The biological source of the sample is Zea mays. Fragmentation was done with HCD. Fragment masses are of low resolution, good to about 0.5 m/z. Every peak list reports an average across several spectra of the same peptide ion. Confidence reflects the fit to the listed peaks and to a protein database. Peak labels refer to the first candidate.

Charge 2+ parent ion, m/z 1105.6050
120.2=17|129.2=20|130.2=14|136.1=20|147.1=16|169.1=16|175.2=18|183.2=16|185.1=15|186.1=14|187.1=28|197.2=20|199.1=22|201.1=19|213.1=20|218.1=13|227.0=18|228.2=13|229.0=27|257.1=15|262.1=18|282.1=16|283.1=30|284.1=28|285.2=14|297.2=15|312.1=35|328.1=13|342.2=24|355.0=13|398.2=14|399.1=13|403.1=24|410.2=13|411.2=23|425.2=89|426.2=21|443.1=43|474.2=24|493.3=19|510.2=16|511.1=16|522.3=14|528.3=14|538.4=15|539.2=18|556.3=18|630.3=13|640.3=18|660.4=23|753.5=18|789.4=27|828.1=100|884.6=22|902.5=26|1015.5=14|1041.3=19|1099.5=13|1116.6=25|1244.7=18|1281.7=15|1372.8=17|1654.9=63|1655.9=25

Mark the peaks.
y16^2: 828.1
b4-18: 425.2
y16: 1654.9
b4: 443.1
b2: 229.0
y8: 789.4
y9: 902.5
y11: 1116.6
y16 M+1: 1655.9
y4: 403.1
y5: 474.2
b3: 342.2
y7: 660.4
y17^2: 884.6
b4-18 M+1: 426.2
a2 or y2-17: 201.1
b5: 556.3
y12: 1244.7
y13: 1372.8
y1: 147.1
b5-18: 538.4
a5: 528.3
y10: 1015.5
y2: 218.1

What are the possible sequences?
LDLTLPGQQQTLIESVANAAK
ID confidence: firm

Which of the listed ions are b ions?
b2, b3, b4 and b5.

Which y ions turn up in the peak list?
y1, y2, y4, y5, y7, y8, y9, y10, y11, y12, y13, y16 and y17.

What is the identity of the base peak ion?
m/z 828.1, ion y16^2, the last 16 residues (PGQQQTLIESVANAAK), charge 2+.